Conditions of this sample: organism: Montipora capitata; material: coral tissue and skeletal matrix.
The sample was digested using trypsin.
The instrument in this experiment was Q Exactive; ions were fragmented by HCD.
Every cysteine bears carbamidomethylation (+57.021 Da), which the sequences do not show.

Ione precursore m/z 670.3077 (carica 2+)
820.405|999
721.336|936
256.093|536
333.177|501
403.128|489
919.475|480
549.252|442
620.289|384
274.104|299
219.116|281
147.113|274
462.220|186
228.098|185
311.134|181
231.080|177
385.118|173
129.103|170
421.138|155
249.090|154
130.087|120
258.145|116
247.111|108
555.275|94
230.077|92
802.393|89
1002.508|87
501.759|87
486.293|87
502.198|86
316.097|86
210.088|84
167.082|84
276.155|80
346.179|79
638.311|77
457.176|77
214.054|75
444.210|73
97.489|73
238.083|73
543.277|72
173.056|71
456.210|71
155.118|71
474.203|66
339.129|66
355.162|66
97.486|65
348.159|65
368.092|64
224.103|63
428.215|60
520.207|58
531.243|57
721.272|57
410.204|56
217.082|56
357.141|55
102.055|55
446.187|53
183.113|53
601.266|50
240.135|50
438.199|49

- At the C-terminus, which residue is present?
  Lysine (K).

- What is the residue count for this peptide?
  It has 13 residues.

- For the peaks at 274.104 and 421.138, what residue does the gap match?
  The separation is 147.034, consistent with methionine (M) with oxidation at residue mass 147.035.

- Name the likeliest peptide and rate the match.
  DGTM(ox)VVTASEGEK (firm, 99%)

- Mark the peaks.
  147.113 [y1] | 276.155 [y2] | 333.177 [y3] | 462.220 [y4] | 549.252 [y5] | 620.289 [y6] | 721.336 [y7] | 820.405 [y8] | 919.475 [y9] | 173.056 [b2] | 274.104 [b3] | 421.138 [b4] | 520.207 [b5] | 129.103 [y1-H2O] | 130.087 [y1-NH3] | 258.145 [y2-H2O] | 444.210 [y4-H2O] | 531.243 [y5-H2O] | 802.393 [y8-H2O] | 1002.508 [y10-CH4SO] | 256.093 [b3-H2O] | 357.141 [b4-CH4SO] | 403.128 [b4-H2O] | 456.210 [b5-CH4SO] | 502.198 [b5-H2O] | 555.275 [b6-CH4SO] | 601.266 [b6-H2O] | 638.311 [p-CH4SO^2] | 217.082 [SE internal] | 219.116 [M(ox)V-CO internal] | 231.080 [TM(ox)-H2O internal] | 247.111 [M(ox)V internal] | 249.090 [TM(ox) internal] | 346.179 [M(ox)VV internal] | 348.159 [TM(ox)V internal] | 102.055 [immonium E]

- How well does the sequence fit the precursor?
  That is an error of +2.6 ppm, since the calculated m/z is 670.3059.

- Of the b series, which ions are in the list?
  b2, b3, b4 and b5.

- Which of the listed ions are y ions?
  y1, y2, y3, y4, y5, y6, y7, y8 and y9.